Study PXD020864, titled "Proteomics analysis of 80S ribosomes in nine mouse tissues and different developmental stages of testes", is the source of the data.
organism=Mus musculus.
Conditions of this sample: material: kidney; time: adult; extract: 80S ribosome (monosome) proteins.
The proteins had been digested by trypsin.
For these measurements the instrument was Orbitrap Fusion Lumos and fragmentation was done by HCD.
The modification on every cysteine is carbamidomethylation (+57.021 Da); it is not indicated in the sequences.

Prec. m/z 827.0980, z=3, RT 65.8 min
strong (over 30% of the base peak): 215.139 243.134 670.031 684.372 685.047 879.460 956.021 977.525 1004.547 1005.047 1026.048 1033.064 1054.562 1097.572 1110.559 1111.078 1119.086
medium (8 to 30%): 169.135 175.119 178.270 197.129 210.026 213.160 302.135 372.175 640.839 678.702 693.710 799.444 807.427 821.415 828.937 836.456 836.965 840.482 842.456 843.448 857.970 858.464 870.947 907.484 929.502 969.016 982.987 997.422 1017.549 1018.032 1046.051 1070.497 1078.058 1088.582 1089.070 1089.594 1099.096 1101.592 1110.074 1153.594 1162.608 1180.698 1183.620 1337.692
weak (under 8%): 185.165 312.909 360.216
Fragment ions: nothing assigned
Leading candidate: none found
Measured neutral mass: 2478.272 Da